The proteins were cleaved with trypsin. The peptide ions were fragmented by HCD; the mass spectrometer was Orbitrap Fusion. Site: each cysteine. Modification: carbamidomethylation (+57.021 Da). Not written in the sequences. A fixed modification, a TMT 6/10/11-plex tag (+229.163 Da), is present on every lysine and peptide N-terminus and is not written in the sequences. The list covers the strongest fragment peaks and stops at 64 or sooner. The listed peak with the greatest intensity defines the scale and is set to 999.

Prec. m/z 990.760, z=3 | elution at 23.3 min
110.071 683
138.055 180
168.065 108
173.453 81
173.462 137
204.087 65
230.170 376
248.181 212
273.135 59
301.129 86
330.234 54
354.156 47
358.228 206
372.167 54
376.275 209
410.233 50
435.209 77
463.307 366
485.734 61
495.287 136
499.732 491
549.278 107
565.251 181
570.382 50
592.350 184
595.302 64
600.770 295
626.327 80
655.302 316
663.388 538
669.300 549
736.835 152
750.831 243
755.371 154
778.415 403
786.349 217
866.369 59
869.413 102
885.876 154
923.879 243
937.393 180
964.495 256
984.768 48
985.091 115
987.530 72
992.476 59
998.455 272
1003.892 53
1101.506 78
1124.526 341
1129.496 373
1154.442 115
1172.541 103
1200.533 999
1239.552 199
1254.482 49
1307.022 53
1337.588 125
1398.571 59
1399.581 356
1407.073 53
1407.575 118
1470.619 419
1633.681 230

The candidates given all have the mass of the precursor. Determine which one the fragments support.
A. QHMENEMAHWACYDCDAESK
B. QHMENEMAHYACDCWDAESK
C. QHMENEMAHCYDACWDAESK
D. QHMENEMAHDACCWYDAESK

QHMENEMAHYACDCWDAESK, option B.

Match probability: 99%
Fragment matches: Imm-H at 110.07 | cleaved tag at 230.17 | int. HY-CO at 273.14 | int. HY at 301.13 | a1 at 330.23 | b1 at 358.23 | int. AHY at 372.17 | y1 at 376.28 | b5^2+ at 435.21 | y2 at 463.31 | b2 at 495.29 | b6^2+ at 499.73 | b7^2+ at 565.25 | y3 at 592.35 | b8^2+ at 600.77 | b3 at 626.33 | y4 at 663.39 | b9^2+ at 669.30 | b10^2+ at 750.83 | b4 at 755.37 | y5 at 778.42 | b11^2+ at 786.35 | b12^2+ at 866.37 | b5 at 869.41 | y12^2+ at 885.88 | b13^2+ at 923.88 | y6 at 964.50 | p-NH3^3+ at 985.09 | b6 at 998.46 | b14^2+ at 1003.89 | a7 at 1101.51 | y7 at 1124.53 | b7 at 1129.50 | b16^2+ at 1154.44 | a8 at 1172.54 | b8 at 1200.53 | y8 at 1239.55 | b18^2+ at 1254.48 | y19^2+ at 1307.02 | b9 at 1337.59 | y9 at 1399.58 | y10 at 1470.62 | y11 at 1633.68